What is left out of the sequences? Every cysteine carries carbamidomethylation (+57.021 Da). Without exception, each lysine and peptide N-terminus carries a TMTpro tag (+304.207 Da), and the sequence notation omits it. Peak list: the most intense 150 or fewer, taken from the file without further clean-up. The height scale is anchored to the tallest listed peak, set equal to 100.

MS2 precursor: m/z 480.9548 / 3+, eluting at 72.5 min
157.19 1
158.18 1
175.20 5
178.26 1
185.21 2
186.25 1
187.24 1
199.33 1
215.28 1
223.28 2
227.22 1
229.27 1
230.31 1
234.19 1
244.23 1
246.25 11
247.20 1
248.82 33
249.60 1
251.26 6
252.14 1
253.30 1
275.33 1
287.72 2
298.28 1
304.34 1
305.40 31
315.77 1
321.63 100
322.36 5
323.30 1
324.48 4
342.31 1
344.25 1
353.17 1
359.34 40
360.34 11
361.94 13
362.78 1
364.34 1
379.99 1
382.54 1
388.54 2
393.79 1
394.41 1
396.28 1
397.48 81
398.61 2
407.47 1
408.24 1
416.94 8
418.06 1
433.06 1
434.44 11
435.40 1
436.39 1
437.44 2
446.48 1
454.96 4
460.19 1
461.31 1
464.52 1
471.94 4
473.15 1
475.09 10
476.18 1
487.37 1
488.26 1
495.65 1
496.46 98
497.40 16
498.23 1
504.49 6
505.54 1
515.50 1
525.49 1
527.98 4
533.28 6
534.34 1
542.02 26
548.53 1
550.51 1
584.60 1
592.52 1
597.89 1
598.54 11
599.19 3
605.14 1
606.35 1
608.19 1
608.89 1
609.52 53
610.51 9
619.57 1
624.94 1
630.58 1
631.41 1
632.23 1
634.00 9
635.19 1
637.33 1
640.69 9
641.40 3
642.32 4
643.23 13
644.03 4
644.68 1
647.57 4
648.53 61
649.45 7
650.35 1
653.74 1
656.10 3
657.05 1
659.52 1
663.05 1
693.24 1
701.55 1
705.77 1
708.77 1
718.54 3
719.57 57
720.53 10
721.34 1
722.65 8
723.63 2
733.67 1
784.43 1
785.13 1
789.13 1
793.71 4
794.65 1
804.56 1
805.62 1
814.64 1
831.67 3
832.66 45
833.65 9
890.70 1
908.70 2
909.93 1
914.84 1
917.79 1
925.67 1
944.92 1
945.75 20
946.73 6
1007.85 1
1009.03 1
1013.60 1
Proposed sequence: EVDALLHLAR
Posterior probability: 0.99
Lower-ranked matches: none
Elemental formula: C58[13C]7H110N16[15N]2O18
Share of listed intensity explained: 73%
Bond coverage: 9 of 9
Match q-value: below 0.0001
Source protein: Kinesin-like protein KIFC1 (KIFC1, Q9BW19)
Order not shown by the fragments: none
Annotation:
175.20  y1
246.25  y2
359.34  y3
496.46  y4
248.82  y4^2
609.52  y5
305.40  y5^2
722.65  y6
361.94  y6^2
793.71  y7
397.48  y7^2
454.96  y8^2
504.49  y9^2
434.44  b1
648.53  b3
719.57  b4
832.66  b5
416.94  b5^2
945.75  b6
542.02  b7^2
598.54  b8^2
634.00  b9^2
475.09  p-18^3
360.34  y3+i
435.40  b1+i
497.40  y4+i
610.51  y5+i
649.45  b3+i
720.53  b4+i
723.63  y6+i
794.65  y7+i
833.65  b5+i
946.73  b6+i

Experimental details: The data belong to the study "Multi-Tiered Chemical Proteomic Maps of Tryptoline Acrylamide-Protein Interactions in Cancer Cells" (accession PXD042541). The sample analysed here came from Homo sapiens. The sample: strain: Ramos; material: cells. Peptides were generated by digestion with trypsin. Ions fragmented via CID. Fragment tolerance: 0.5 m/z.